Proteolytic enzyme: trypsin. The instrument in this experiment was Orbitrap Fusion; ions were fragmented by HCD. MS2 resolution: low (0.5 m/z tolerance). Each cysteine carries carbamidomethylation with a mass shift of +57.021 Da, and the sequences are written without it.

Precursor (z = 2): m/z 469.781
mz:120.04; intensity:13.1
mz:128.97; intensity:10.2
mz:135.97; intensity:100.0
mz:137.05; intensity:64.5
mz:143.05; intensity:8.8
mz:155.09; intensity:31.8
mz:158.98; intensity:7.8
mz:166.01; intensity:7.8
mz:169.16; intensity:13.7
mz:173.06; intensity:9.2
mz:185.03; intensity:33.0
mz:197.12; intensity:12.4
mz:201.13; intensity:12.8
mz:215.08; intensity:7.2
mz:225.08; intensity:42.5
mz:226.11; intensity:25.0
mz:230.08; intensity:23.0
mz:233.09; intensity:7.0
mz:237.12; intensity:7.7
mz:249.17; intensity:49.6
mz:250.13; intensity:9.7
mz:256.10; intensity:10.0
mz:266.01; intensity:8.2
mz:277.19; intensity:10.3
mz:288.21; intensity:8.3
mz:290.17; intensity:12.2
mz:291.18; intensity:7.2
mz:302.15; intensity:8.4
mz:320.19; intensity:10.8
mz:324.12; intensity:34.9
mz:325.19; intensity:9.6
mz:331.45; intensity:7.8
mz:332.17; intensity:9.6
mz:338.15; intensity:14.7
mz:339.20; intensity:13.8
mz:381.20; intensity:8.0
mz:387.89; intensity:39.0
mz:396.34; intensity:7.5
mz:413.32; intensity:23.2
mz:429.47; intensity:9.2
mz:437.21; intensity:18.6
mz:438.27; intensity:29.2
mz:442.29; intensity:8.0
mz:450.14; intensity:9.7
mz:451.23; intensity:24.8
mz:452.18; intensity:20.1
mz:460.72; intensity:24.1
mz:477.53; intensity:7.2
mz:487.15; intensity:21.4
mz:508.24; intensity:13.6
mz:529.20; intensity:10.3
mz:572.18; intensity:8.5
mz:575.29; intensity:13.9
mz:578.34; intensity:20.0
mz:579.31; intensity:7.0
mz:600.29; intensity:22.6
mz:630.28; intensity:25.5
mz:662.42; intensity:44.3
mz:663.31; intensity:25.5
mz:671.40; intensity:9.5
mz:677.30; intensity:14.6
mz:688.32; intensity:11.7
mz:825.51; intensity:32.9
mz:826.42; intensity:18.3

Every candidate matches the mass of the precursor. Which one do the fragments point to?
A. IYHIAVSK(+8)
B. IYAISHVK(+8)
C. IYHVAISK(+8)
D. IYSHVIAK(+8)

Candidate D. Number of matched b and y ions: 6 for A, 6 for B, 6 for C and 12 for D.

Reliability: 99%
Matched peaks:
135.97: Imm-Y
155.09: y1
226.11: y2
249.17: a2
277.19: b2
288.21: y5++
339.20: y3
413.32: y7++
438.27: y4
460.72: parent-H2O++
575.29: y5
600.29: b5
662.42: y6
825.51: y7
826.42: y7 iso1